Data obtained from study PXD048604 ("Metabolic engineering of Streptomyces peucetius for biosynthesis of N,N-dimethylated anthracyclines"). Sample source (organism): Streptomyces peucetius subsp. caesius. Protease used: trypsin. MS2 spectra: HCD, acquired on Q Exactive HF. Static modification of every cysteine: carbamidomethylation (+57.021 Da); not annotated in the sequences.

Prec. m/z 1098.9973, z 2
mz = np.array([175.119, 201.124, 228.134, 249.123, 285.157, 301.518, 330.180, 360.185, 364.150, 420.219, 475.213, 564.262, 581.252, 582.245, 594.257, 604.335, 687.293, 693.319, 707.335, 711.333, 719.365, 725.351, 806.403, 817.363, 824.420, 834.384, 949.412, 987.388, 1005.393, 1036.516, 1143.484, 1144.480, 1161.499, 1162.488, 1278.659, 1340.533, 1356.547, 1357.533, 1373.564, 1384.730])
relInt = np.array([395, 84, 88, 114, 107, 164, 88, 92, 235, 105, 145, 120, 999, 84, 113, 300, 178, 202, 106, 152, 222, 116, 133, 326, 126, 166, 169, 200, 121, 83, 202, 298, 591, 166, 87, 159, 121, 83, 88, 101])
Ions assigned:
  175.119 y1
  201.124 b2
  249.123 TF internal
  330.180 b3-H2O
  364.150 FTD internal
  564.262 b5
  581.252 y9++
  604.335 y4
  687.293 y11++
  693.319 b6-H2O
  711.333 b6
  719.365 y5
  806.403 b7-H2O
  817.363 y13++
  824.420 b7
  834.384 y6
  949.412 y7
  1036.516 b9
  1143.484 y9-H2O
  1144.480 y9-NH3
  1161.499 y9
  1356.547 y11-NH3
  1373.564 y11
Interpretation: VTFTDFLPDPDDDDCLRR
Estimated probability: 99%
Modified residues: only the fixed ones
Theoretical neutral mass: 2195.9793 Da
Precursor error: +0.3 ppm
Explained intensity: 73%
Stretches of unproven order: V1-T2, F3-D5, P8-D9, P10-D11, C15-R17